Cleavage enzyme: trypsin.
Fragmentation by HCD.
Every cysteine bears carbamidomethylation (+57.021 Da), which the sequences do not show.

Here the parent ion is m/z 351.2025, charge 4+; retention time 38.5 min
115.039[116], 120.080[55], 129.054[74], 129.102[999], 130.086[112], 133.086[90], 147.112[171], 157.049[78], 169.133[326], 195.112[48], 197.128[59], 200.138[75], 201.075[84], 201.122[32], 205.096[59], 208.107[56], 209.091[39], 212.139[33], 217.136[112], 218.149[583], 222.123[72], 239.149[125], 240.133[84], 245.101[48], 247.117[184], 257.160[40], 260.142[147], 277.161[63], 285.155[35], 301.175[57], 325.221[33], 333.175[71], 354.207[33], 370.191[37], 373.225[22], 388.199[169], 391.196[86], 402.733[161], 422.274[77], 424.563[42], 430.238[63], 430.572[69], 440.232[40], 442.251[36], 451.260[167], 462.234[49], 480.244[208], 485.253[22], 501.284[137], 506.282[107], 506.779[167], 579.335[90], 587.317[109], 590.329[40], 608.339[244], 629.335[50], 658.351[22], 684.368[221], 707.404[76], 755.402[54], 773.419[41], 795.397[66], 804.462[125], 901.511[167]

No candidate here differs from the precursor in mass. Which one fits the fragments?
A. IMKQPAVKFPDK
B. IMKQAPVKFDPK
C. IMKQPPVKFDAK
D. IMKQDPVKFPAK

C, IMKQPPVKFDAK. How many b and y ions match? 10 for A, 8 for B, 16 for C and 9 for D.

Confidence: 0.99
Peak annotations:
147.11: y1
218.15: y2
333.18: y3
480.24: y4
608.34: y5
707.40: y6
354.21: y6^2
804.46: y7
402.73: y7^2
901.51: y8
451.26: y8^2
301.18: y8^3
579.34: y10^2
430.24: y11^3
373.23: b3
501.28: b4
129.10: y1-18
130.09: y1-17
200.14: y2-18
201.12: y2-17
462.23: y4-18
590.33: y5-18
442.25: y8-18^2
506.28: y9-18^2
506.78: y9-17^2
217.14: a2
169.13: int. PV-28
195.11: int. PP
197.13: int. PV
257.16: int. KQ
260.14: int. MK
325.22: int. PVK
388.20: int. MKQ
391.20: int. KFD
422.27: int. PPVK
485.25: int. MKQP
587.32: int. PVKFD
658.35: int. PVKFDA
684.37: int. PPVKFD
120.08: imm F
430.57: y11^3 M+1